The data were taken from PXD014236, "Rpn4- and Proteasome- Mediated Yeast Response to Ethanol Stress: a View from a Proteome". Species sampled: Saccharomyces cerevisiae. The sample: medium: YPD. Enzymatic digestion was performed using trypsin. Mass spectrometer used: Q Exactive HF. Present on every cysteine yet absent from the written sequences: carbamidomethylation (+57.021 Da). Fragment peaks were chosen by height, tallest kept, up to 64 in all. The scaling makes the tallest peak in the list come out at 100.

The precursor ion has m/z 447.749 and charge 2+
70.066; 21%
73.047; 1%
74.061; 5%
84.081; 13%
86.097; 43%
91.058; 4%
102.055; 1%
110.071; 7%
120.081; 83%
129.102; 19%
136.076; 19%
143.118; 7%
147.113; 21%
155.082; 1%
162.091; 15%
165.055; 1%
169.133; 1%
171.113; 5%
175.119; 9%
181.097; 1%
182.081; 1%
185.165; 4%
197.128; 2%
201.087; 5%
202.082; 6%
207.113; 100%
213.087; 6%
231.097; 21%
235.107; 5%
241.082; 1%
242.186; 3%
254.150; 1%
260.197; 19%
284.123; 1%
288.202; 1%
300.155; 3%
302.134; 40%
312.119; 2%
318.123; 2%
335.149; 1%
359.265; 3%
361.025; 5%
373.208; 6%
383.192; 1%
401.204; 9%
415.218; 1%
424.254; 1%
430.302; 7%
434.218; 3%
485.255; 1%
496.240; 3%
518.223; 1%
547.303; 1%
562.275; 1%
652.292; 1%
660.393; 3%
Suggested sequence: SFTEAVIK
Certainty: medium, 70%
Other candidates: -
Peak annotations:
* 147.113 = y1
* 260.197 = y2
* 359.265 = y3
* 430.302 = y4
* 660.393 = y6
* 235.107 = b2
* 129.102 = y1-H2O
* 242.186 = y2-H2O
* 518.223 = b5-H2O
* 207.113 = a2
* 143.118 = internal AV-CO
* 171.113 = internal AV
* 201.087 = internal EA
* 213.087 = internal TE-H2O
* 231.097 = internal TE
* 284.123 = internal TEA-H2O
* 300.155 = internal EAV
* 302.134 = internal TEA
* 401.204 = internal TEAV
* 74.061 = T immonium
* 84.081 = K-NH3 immonium
* 86.097 = L/I immonium
* 102.055 = E immonium
* 120.081 = F immonium